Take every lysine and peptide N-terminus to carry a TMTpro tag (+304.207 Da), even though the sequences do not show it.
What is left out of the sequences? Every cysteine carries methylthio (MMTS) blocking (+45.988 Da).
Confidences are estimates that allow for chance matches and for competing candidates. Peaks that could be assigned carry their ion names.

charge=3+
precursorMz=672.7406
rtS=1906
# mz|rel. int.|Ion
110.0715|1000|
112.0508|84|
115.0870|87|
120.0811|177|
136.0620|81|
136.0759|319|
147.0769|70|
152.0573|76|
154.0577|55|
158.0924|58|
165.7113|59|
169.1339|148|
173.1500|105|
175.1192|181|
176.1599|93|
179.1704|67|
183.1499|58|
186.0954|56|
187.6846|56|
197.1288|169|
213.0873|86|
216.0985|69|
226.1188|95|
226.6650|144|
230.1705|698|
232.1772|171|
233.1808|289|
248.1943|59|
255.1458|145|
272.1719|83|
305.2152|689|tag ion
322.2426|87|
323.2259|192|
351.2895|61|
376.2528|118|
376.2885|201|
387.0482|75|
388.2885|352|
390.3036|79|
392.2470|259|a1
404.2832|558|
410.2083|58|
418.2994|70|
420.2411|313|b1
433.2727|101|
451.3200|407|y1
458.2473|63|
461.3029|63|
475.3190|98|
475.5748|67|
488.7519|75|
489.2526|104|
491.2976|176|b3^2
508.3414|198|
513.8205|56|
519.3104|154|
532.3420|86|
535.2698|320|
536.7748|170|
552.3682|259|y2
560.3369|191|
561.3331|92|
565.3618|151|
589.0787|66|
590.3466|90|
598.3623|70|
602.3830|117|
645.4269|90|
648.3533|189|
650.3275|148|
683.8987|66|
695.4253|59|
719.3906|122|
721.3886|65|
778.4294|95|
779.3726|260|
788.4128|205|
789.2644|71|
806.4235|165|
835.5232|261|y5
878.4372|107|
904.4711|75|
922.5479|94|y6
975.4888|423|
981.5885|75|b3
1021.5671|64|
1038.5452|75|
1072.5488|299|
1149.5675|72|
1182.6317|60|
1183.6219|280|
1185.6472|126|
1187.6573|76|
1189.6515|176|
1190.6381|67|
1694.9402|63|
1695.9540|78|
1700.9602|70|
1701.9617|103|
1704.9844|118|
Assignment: DKEISPSVTK - highly likely
Modified residues: only the fixed ones
Molecular formula: C71[13C]21H157N15[15N]6O27
Precursor error: -4.2 ppm
Share of listed intensity explained: 16%
Cleavages seen: 6 of 9
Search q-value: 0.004
Protein match: RING1 and YY1-binding protein (RYBP, Q8N488)
Residues: 95-104
Organism: Homo sapiens
Neutral mass: 2015.200 Da
Residues whose order the peaks leave open: K2-E3, P6-V8

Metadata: Material from Homo sapiens was analysed. Digested with trypsin. Precursors were fragmented using HCD; instrument: Orbitrap Exploris 480.